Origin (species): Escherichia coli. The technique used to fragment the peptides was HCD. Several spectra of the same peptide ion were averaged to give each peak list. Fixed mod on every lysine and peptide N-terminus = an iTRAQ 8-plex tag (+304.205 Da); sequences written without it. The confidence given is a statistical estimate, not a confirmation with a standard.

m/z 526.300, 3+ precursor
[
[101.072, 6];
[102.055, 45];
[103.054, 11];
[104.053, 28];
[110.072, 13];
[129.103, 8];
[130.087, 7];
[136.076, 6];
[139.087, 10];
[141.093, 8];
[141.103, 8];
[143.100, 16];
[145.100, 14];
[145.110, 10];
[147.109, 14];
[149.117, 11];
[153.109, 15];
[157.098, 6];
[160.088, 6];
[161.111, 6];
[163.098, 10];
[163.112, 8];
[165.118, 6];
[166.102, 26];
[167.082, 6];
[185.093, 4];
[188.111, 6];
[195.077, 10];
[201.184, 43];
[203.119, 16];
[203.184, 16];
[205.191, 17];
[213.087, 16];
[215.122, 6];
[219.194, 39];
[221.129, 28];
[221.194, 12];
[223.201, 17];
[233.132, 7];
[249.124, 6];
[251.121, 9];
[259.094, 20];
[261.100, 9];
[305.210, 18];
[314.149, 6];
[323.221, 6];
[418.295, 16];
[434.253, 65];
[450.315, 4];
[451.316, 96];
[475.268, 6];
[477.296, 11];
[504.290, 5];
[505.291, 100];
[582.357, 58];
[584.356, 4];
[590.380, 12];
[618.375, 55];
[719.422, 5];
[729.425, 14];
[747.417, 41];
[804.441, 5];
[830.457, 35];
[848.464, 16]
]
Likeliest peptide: EALETFMK 99%
Elemental formula: C57[13C]14H117N15[15N]2O20S
Monoisotopic mass: 1575.8792 Da
Bonds covered: 7 of 7
Protein's organism: Escherichia coli
Order not fixed by the main ion series: none
Peak assignments:
y1: 451.32
y2: 582.36
y3: 729.43
b1: 434.25
b2: 505.29
b3: 618.38
b4: 747.42
b5: 848.46
a2: 477.30
a3: 590.38
a4: 719.42
TF-28 internal: 221.13
TF internal: 249.12
imm(E): 102.06
imm(M): 104.05
tag ion: 305.21